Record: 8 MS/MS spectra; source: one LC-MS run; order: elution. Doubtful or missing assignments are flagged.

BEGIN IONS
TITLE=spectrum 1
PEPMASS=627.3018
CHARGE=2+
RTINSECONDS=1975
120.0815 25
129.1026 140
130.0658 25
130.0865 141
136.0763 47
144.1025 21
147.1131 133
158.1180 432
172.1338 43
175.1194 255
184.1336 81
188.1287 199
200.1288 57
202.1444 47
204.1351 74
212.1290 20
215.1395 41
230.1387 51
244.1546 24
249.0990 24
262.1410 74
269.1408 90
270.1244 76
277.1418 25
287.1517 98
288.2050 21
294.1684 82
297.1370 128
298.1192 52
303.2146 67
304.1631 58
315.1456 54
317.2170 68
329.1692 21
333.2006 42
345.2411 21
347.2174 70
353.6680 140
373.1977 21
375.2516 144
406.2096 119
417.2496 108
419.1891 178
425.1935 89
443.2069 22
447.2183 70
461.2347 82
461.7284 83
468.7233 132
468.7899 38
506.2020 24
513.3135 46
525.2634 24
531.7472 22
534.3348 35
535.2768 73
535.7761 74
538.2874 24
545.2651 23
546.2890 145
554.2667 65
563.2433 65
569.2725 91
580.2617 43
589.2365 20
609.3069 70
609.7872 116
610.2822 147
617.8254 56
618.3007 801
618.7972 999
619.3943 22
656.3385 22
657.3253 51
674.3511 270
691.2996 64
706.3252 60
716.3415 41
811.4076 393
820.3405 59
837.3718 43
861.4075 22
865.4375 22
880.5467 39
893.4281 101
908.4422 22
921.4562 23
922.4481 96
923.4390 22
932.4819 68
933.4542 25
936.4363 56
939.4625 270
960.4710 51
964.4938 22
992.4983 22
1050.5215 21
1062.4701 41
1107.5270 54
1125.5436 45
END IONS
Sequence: QWQHQELER
Estimated confidence: confident, 99%
Not ruled out: none found
Fragment assignments: y1 (175.1194), a2 (287.1517), b2-H2O (297.1370), b2-NH3 (298.1192), y2 (304.1631), b2 (315.1456), y5-NH3 2+ (329.1692), y6 2+ (406.2096), y3 (417.2496), b6 2+ (419.1891), b3-H2O (425.1935), b3 (443.2069), y7-H2O 2+ (461.2347), y7-NH3 2+ (461.7284), y4 (546.2890), y8-H2O 2+ (554.2667), b4-NH3 (563.2433), b4 (580.2617), prec-H2O 2+ (618.3007), prec-NH3 2+ (618.7972), y5-H2O (656.3385), y5-NH3 (657.3253), y5 (674.3511), b5-NH3 (691.2996), y6 (811.4076), b6-NH3 (820.3405), b6 (837.3718), y7-H2O (921.4562), y7-NH3 (922.4481), y7 (939.4625), b8-NH3 (1062.4701), y8-H2O (1107.5270), y8 (1125.5436)

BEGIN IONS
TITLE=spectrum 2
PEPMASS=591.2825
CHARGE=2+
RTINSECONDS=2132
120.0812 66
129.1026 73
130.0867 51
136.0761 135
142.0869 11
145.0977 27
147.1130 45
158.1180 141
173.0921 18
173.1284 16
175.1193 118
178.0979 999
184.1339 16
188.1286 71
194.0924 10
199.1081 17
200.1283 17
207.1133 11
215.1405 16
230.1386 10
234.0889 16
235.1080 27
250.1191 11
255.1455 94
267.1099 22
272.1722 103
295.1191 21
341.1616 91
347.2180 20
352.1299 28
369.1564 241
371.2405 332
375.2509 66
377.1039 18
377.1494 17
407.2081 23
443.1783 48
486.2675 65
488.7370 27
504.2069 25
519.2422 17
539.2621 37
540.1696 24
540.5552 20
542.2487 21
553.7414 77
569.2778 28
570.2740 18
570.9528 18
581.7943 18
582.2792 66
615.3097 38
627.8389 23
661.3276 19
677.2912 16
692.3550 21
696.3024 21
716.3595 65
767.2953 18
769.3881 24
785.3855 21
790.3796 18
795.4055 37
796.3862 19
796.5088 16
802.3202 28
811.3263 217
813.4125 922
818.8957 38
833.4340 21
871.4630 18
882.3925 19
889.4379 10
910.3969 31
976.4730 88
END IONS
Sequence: [+42.0106]-YYPTEDVPR
Estimated confidence: probable, 90%
Not ruled out: none found
Fragment assignments: imm. Y (136.0761), y1 (175.1193), PT internal (199.1081), y2-NH3 (255.1455), y2 (272.1722), y3 (371.2405), y7 2+ (407.2081), PTED internal (443.1783), y4 (486.2675), y8 2+ (488.7370), PTEDV internal (542.2487), prec-H2O 2+ (582.2792), y5 (615.3097), y6 (716.3595), y7-H2O (795.4055), y7-NH3 (796.3862), y7 (813.4125), y8 (976.4730)

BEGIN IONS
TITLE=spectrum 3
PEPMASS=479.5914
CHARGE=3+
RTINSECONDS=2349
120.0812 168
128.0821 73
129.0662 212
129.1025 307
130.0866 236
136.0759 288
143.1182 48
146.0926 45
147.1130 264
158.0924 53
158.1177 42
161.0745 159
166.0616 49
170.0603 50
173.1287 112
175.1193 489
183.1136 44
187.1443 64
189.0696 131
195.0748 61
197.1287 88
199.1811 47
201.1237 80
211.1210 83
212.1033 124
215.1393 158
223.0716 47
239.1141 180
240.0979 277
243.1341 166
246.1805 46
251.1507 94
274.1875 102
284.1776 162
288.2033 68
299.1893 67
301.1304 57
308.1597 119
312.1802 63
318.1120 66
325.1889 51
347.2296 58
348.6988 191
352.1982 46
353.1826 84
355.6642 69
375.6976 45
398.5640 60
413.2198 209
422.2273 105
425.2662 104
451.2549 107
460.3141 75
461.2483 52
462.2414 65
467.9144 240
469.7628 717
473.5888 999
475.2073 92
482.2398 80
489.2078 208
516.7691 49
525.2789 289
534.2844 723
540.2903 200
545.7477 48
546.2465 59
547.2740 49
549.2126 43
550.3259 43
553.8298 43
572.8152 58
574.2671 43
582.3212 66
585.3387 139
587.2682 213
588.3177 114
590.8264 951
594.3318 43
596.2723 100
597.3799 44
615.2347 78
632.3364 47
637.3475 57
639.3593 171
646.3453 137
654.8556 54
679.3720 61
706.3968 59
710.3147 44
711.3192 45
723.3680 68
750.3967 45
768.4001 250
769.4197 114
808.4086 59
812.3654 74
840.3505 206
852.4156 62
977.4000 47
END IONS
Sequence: QQLELEEVHRR
Estimated confidence: confident, 99%
Not ruled out: none found
Fragment assignments: y1-NH3 (158.0924), y1 (175.1193), LE-CO internal (215.1393), b2-H2O (239.1141), b2-NH3 (240.0979), LE internal (243.1341), y4 2+ (284.1776), y5 2+ (348.6988), b3-H2O (352.1982), b3-NH3 (353.1826), y6 2+ (413.2198), y3-NH3 (451.2549), y7-NH3 2+ (461.2483), y7 2+ (469.7628), prec-H2O 3+ (473.5888), y8-H2O 2+ (525.2789), y8 2+ (534.2844), y4-NH3 (550.3259), y9 2+ (590.8264), y10-NH3 2+ (646.3453), y10 2+ (654.8556), b6-H2O (723.3680), y6-NH3 (808.4086), b7-H2O (852.4156)

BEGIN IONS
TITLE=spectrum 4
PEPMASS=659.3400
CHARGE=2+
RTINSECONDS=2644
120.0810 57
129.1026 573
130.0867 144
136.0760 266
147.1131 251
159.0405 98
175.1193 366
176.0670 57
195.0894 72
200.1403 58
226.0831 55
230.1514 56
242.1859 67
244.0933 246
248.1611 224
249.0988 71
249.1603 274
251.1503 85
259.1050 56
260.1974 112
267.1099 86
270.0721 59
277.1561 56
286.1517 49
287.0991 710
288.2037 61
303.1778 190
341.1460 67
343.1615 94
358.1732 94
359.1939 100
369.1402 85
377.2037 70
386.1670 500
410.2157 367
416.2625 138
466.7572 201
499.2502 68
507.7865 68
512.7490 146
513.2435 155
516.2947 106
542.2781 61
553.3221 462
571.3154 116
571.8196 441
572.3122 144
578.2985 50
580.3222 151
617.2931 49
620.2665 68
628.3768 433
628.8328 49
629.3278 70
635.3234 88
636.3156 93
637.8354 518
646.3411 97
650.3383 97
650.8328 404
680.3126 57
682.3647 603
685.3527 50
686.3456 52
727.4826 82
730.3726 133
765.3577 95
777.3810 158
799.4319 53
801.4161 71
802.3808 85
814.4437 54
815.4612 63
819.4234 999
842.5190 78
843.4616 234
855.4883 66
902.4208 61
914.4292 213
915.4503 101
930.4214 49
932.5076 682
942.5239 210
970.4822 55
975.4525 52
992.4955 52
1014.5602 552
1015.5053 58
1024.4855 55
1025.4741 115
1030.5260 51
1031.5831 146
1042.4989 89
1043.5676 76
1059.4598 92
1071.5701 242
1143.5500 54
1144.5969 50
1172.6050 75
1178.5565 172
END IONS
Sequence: [+43.0058]-DQVLHEHIQR
Estimated confidence: probable, 90%
Not ruled out: none found
Fragment assignments: b1 (159.0405), y1 (175.1193), HE-H2O internal (249.0988), LH internal (251.1503), a2 (259.1050), HE internal (267.1099), b2-NH3 (270.0721), y2-NH3 (286.1517), b2 (287.0991), y2 (303.1778), a3 (358.1732), b3-NH3 (369.1402), b3 (386.1670), y6 2+ (410.2157), y3 (416.2625), y7 2+ (466.7572), b4 (499.2502), y8 2+ (516.2947), y4 (553.3221), y9-H2O 2+ (571.3154), y9 2+ (580.3222), b5 (636.3156), prec-H2O 2+ (650.3383), y5 (682.3647), b6 (765.3577), y6-H2O (801.4161), y6 (819.4234), b7 (902.4208), y7 (932.5076), b8 (1015.5053), y8 (1031.5831), b9 (1143.5500)

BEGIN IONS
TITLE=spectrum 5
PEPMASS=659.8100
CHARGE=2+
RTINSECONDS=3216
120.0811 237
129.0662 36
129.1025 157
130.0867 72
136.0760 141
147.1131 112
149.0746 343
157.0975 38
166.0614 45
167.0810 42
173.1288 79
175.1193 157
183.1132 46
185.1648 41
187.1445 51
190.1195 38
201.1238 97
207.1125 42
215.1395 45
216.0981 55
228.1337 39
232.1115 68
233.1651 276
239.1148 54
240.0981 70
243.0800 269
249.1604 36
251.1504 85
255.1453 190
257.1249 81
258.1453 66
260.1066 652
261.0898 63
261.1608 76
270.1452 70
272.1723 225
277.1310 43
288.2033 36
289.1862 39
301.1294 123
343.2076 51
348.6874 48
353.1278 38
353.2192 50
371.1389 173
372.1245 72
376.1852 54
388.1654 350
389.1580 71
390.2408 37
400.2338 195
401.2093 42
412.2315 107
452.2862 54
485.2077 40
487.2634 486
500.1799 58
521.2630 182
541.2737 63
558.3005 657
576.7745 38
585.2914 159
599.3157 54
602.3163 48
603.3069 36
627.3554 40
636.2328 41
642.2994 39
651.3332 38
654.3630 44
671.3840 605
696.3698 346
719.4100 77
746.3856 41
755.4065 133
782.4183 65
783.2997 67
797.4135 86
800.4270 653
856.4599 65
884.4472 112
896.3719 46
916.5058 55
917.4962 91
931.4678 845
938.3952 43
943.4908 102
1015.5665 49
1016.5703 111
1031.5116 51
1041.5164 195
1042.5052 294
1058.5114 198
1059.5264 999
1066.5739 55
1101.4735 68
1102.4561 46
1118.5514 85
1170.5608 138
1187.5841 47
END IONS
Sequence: MQQMELASGAPR
Estimated confidence: probable, 90%
Not ruled out: none found
Fragment assignments: GA internal (129.0662), y1 (175.1193), ASG internal (216.0981), a2 (232.1115), b2-NH3 (243.0800), y2-NH3 (255.1453), QQ internal (257.1249), b2 (260.1066), ME internal (261.0898), y2 (272.1723), y3 (343.2076), b3-NH3 (371.1389), b3 (388.1654), y4 (400.2338), y5 (487.2634), y10-H2O 2+ (521.2630), y6-NH3 (541.2737), y6 (558.3005), y11-H2O 2+ (585.2914), y7-NH3 (654.3630), y7 (671.3840), y8-H2O (782.4183), y8 (800.4270), y9 (931.4678), y10-H2O (1041.5164), y10-NH3 (1042.5052), y10 (1059.5264), y11-NH3 (1170.5608), y11 (1187.5841)

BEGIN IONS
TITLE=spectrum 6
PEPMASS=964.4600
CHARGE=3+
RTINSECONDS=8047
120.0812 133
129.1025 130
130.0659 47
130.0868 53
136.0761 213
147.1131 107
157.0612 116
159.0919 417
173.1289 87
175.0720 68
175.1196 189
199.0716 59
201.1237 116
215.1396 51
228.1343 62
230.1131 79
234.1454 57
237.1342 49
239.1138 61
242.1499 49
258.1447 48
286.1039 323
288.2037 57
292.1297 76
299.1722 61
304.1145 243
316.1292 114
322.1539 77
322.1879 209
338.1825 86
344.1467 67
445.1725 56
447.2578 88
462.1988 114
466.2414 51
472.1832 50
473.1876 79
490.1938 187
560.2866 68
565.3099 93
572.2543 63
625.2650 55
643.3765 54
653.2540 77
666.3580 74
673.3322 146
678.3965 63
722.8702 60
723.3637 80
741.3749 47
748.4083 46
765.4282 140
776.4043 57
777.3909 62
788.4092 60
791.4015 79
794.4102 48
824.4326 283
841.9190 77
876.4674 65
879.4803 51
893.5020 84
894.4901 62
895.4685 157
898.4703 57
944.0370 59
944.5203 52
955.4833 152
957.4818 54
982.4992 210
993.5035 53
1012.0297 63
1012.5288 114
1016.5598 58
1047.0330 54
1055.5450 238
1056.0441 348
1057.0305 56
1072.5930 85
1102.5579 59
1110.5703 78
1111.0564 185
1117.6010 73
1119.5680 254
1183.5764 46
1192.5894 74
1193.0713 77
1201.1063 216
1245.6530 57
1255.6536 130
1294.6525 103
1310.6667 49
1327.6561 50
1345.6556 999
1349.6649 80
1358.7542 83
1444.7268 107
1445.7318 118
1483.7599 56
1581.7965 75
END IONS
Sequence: SSEWYQSLNLTHVPEHSAPIYEFR with an M+1 precursor
Estimated confidence: likely, 80%
Not ruled out: SSEWYQ[+0.9840]SLNLTHVPEHSAPIYEFR, unlikely, 10%
Fragment assignments (best match): imm. F (120.0812), imm. Y (136.0761), b2-H2O (157.0612), imm. W (159.0919), SL-CO internal (173.1289), b2 (175.0720), y1 (175.1196), SL internal (201.1237), LT internal (215.1396), LN internal (228.1343), HV internal (237.1342), TH internal (239.1138), b3-H2O (286.1039), YQ internal (292.1297), b3 (304.1145), EW internal (316.1292), y2 (322.1879), THV internal (338.1825), a4 (462.1988), NLTH internal (466.2414), b4-H2O (472.1832), b4 (490.1938), y9 2+ (560.2866), a5 (625.2650), b5 (653.2540), y11 2+ (673.3322), y12 2+ (722.8702), y13 2+ (791.4015), y6 (824.4326), y14 2+ (841.9190), y7 (895.4685), y15 2+ (898.4703), y16 2+ (955.4833), y8 (982.4992), y17 2+ (1012.0297), y17 2+ isotope (1012.5288), y18-NH3 2+ (1047.0330), y18 2+ (1055.5450), y18 2+ isotope (1056.0441), y19-H2O 2+ (1110.5703), y19-NH3 2+ (1111.0564), y9 (1119.5680), y20-NH3 2+ (1192.5894), y20 2+ (1201.1063), y11-H2O (1327.6561), y11 (1345.6556), y22-H2O 2+ (1349.6649), y12 (1444.7268), y12 isotope (1445.7318), y13 (1581.7965)

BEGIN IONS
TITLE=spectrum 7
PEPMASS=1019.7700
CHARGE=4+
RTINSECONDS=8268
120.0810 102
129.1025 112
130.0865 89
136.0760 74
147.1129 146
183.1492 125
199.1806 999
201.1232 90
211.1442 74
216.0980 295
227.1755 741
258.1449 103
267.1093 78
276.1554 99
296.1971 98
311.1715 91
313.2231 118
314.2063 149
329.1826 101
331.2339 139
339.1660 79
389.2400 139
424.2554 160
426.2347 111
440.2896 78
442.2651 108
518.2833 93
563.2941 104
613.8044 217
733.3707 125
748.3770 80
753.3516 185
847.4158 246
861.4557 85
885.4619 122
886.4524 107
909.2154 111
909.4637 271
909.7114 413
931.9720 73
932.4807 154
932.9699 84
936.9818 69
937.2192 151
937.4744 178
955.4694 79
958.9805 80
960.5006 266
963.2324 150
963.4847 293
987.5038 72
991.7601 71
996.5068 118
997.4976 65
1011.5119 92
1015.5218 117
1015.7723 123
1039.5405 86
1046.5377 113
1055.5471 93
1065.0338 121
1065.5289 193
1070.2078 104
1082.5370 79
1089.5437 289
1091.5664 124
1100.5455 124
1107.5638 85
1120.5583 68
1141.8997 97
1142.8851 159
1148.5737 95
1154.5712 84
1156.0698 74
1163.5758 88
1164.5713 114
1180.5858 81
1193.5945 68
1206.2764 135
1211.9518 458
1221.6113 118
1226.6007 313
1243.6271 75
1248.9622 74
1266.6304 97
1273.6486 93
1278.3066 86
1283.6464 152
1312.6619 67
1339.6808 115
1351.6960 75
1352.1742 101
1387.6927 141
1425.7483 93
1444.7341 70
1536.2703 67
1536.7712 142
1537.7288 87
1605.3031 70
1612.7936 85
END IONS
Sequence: LLSQPISQHGQLAN[+0.9840]FLQAHEHLSWLHEINSQELEK
Estimated confidence: likely, 65%
Not ruled out: LLSQPISQHGQLANFLQ[+0.9840]AHEHLSWLHEINSQELEK, unlikely, 25%
Fragment assignments (best match): imm. F (120.0810), y1-H2O (129.1025), y1-NH3 (130.0865), y1 (147.1129), PI-CO internal (183.1492), a2 (199.1806), LS internal (201.1232), PI internal (211.1442), SQ internal (216.0980), b2 (227.1755), y2-H2O (258.1449), HE internal (267.1093), y2 (276.1554), b3-H2O (296.1971), LSQ-H2O internal (311.1715), b3 (314.2063), LSQ internal (329.1826), y3 (389.2400), b4-H2O (424.2554), LSQP internal (426.2347), b4 (442.2651), y4 (518.2833), PISQH internal (563.2941), y10 2+ (613.8044), y6 (733.3707), y7 (847.4158), y15 2+ (931.9720), y15 2+ isotope (932.4807), y8 (960.5006), y33 4+ (963.2324), y33 4+ isotope (963.4847), y16-H2O 2+ (987.5038), y16 2+ (996.5068), prec-NH3 4+ (1015.5218), prec-NH3 4+ isotope (1015.7723), b27 3+ (1039.5405), y17 2+ (1065.0338), y17 2+ isotope (1065.5289), y9 (1089.5437), y18 2+ (1100.5455), b20 2+ (1107.5638), y19-NH3 2+ (1156.0698), y19 2+ (1164.5713), y10 (1226.6007), y11 (1339.6808), y22 2+ (1352.1742), y23 2+ (1387.6927), b25 2+ (1425.7483), y26 2+ (1536.7712), y27 2+ (1605.3031), y13 (1612.7936)

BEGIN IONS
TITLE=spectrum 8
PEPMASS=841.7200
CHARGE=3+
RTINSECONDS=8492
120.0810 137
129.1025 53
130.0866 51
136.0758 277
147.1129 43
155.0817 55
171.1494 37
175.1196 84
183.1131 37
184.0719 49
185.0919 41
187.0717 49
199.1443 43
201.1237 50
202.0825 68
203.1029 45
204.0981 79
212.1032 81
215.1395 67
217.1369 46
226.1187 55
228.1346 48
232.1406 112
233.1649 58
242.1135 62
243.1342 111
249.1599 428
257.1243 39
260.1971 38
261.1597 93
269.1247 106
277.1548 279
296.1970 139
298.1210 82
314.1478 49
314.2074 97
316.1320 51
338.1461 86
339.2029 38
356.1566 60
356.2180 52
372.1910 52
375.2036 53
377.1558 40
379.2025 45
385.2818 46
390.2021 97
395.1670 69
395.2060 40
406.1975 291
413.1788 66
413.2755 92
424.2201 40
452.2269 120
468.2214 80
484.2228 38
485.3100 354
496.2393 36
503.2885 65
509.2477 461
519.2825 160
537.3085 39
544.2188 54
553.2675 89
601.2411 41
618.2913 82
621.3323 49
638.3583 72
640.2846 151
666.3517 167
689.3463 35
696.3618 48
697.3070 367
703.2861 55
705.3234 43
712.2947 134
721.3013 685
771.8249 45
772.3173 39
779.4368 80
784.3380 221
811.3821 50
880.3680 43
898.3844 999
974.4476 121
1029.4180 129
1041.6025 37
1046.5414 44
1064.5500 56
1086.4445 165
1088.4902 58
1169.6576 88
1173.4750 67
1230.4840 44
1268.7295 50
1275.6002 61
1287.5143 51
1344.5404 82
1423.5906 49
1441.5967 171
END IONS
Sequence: YIELFLNSTPGGGSGMGGSGMGGYGR with an M+1 precursor
Estimated confidence: probable, 90%
Not ruled out: none found
Fragment assignments: imm. F (120.0810), imm. Y (136.0758), PG internal (155.0817), y1 (175.1196), NS-H2O internal (184.0719), NS internal (202.0825), PGG internal (212.1032), IE-CO internal (215.1395), LN internal (228.1346), y2 (232.1406), LF-CO internal (233.1649), IE internal (243.1342), a2 (249.1599), LF internal (261.1597), PGGG internal (269.1247), b2 (277.1548), PGGGS internal (356.1566), IEL internal (356.2180), ELF-H2O internal (372.1910), FLN internal (375.2036), ELF internal (390.2021), y3 (395.2060), b3 (406.1975), PGGGSG internal (413.1788), y4 (452.2269), IELF internal (503.2885), y5 (509.2477), b4 (519.2825), a5 (638.3583), y6 (640.2846), b5 (666.3517), y7 (697.3070), y17-H2O 2+ (712.2947), y17 2+ (721.3013), y18 2+ (771.8249), b6 (779.4368), y8 (784.3380), y10-H2O (880.3680), y10 (898.3844), y11 (1029.4180), y12 (1086.4445), y13 (1173.4750), y14 (1230.4840), y15 (1287.5143), y16 (1344.5404), y17-H2O (1423.5906), y17 (1441.5967)

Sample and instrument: Sampled organism(s): Homo sapiens. Experimental condition: run type: fraction series; strain: HEK293; material: cells; dose: 250 µg peptide; fraction: 04. Digested with trypsin. Fragmentation = HCD.